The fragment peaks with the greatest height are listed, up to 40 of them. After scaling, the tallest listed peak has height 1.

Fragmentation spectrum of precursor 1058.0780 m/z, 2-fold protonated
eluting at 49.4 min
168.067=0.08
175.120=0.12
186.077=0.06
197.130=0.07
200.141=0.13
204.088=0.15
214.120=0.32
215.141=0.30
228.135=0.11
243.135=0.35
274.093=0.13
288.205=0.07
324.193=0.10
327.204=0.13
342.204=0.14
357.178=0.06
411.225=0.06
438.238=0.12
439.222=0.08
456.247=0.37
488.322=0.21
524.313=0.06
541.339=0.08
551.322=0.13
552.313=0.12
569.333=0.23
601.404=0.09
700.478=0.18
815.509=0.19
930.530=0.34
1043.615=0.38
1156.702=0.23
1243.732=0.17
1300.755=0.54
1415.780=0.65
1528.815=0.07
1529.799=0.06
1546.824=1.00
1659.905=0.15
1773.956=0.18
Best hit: EIVNIMDGSLIDDVISLIR 99%
Modified residues: none
Chemical formula: C92H159N23O31S
Calculated mass: 2114.1293 Da
Precursor error: +5.7 ppm
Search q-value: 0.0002
Neutral mass: 2114.141 Da
Matched peaks:
y1 +R: 175.12
y2 +I: 288.21
y4 +SL: 488.32
y5 +I: 601.40
y6 +V: 700.48
y7 +D: 815.51
y8 +D: 930.53
y9 +I: 1043.62
y10 +L: 1156.70
y11 +S: 1243.73
y12 +G: 1300.76
y13 +D: 1415.78
y14 +M: 1546.82
y15 +I: 1659.91
y16 +N: 1773.96
b2 +EI: 243.14
b3 +V: 342.20
b4 +N: 456.25
b5 +I: 569.33
y14-H2O: 1528.82
y14-NH3: 1529.80
b3-H2O: 324.19
b4-H2O: 438.24
b4-NH3: 439.22
b5-H2O: 551.32
a2: 215.14
a5: 541.34
internal NI-CO: 200.14
internal VN: 214.12
internal NI: 228.14
internal IVN: 327.20

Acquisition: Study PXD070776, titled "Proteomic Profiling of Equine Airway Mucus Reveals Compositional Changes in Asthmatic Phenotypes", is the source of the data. The sample derives from Equus caballus. The study asks how the protein composition of airway mucus changes in equine asthma. Mucus was isolated from bronchoalveolar lavage fluid of healthy horses and of horses with mild to moderate or severe asthma, mostly in technical triplicate, and quantified by label-free proteomics. Conditions of this sample: material: airway mucus from bronchoalveolar lavage fluid; extract: Alcian Blue precipitated mucus pellet, FASP tryptic digest. Digestion of the proteins employed trypsin. Run on Q Exactive HF, fragmented with HCD.